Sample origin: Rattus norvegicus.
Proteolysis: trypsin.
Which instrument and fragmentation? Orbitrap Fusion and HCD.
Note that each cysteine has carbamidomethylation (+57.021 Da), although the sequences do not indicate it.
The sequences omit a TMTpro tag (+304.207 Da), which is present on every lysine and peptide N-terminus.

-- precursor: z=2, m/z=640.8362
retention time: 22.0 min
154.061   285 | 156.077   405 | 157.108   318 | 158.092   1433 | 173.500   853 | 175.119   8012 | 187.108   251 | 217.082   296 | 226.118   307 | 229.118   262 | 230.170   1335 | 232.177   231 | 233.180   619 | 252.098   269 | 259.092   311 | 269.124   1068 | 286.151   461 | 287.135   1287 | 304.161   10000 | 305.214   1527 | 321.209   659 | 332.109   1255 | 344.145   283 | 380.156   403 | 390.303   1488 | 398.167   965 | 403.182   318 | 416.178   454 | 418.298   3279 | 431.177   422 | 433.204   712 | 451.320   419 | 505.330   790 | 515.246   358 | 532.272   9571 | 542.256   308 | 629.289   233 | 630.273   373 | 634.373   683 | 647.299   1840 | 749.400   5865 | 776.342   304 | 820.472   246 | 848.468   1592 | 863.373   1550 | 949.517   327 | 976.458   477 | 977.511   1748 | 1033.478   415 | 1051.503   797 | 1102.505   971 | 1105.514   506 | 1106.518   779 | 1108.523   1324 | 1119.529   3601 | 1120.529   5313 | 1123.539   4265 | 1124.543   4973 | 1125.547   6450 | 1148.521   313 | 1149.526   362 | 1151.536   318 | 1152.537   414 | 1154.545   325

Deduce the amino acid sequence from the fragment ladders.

Precursor at m/z 640.8362 and 2+, hence neutral mass 1279.658 Da.

y ions in order from the C-terminus, measured from water plus a proton (19.018):
y1 175.119: +156.101 = R
y2 304.161: +129.042 = E
y3 433.204: +129.043 = E
y4 532.272: +99.068 = V
y5 647.299: +115.027 = D
y6 776.342: +129.043 = E
y7 863.373: +87.031 = S
Beyond the last y ion, up to the whole peptide (MH+): 417.29 = L/I with the terminal +304.21

The b ladder begins at 1.007 (a proton) and is read from the N-terminus:
b1 418.298: +417.291 = L/I with the terminal +304.21
b2 505.330: +87.032 = S
b3 634.373: +129.043 = E
b4 749.400: +115.027 = D
b5 848.468: +99.068 = V
b6 977.511: +129.043 = E
Between the last b ion and the whole peptide (MH+ - H2O): 285.14 = perhaps E + R, or V + W (order unknown)

Sequence matched: ISEDVEER (theoretical mass 1279.658 Da). Note that the steps do not separate L from I.

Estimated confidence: 0.99
Fragment annotation: 157.108 (y1-H2O); 158.092 (y1-NH3); 175.119 (y1); 217.082 (int(SE)); 229.118 (int(VE)); 259.092 (int(EE)); 286.151 (y2-H2O); 287.135 (y2-NH3); 304.161 (y2); 305.214 (tag ion); 332.109 (int(SED)); 344.145 (int(EDV)); 390.303 (a1); 416.178 (y3-NH3); 418.298 (b1); 431.177 (int(SEDV)); 433.204 (y3); 505.330 (b2); 515.246 (y4-NH3); 532.272 (y4); 629.289 (y5-H2O); 630.273 (y5-NH3); 634.373 (b3); 647.299 (y5); 749.400 (b4); 776.342 (y6); 820.472 (a5); 848.468 (b5); 863.373 (y7); 949.517 (a6); 977.511 (b6)